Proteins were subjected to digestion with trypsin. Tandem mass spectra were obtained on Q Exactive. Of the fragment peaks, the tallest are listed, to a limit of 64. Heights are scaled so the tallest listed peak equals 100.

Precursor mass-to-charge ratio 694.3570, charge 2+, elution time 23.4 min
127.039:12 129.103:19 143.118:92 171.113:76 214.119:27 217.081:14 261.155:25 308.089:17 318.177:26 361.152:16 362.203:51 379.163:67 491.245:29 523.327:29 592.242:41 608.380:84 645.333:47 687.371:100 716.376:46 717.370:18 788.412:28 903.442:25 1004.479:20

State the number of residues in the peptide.
Number of residues: 13.

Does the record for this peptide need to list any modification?
Negative.

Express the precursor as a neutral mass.
1386.699 Da, obtained as 2 × (m/z − 1.00728).

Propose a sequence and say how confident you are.
GIVNTDTPVETNK, probability 99%

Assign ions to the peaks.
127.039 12 none
129.103 19 y1-H2O
143.118 92 a2
171.113 76 b2
214.119 27 VN internal
217.081 14 TD internal
261.155 25 y2
308.089 17 none
318.177 26 none
361.152 16 none
362.203 51 y3
379.163 67 none
491.245 29 y4
523.327 29 none
592.242 41 none
608.380 84 none
645.333 47 none
687.371 100 y6
716.376 46 none
717.370 18 none
788.412 28 y7
903.442 25 y8
1004.479 20 y9

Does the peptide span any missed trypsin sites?
There are none.

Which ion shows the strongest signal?
Assignment for m/z 687.371: y6, i.e. the last 6 residues (PVETNK), charge 1+.